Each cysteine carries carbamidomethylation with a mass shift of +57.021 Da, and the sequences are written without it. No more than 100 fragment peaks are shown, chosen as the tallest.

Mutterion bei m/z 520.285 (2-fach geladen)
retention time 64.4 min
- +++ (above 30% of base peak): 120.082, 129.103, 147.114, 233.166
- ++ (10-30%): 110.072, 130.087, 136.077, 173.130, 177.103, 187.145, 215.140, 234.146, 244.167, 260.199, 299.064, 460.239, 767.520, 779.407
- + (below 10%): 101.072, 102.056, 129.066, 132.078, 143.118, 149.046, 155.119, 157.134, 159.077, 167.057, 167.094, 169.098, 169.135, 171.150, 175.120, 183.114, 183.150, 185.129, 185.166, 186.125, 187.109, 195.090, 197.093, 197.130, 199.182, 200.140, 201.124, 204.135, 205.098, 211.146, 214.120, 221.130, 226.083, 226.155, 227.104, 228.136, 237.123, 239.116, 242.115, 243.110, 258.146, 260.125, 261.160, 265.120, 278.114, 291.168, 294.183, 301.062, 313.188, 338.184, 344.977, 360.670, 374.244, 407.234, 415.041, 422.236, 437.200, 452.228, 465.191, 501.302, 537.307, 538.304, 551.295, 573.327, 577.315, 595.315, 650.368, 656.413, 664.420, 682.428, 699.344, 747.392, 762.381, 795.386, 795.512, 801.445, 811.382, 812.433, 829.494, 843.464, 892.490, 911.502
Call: FLNQYNLK
Match confidence: firm
Mods: none
Explained intensity: 37%
Bond coverage: 6 of 7
From protein: Phosphatidate cytidylyltransferase, mitochondrial (PTH1, A0A1D8PND1)
Protein positions: 281-288
Explained peaks: imm Q (101.072) | imm F (120.082) | y1-H2O (129.103) | y1-NH3 (130.087) | imm Y (136.077) | y1 (147.114) | a2 (233.166) | y2 (260.199) | b2 (261.160) | y3 (374.244) | y4 (537.307) | y6-NH3 (762.381) | y6 (779.407) | y7 (892.490)

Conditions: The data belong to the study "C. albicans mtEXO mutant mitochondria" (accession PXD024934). Origin (species): Candida albicans. Sample conditions: material: isolated mitochondria; extract: FASP trypsin digest. Proteins were subjected to digestion with trypsin. Instrument: LTQ Orbitrap Elite; fragmentation: HCD.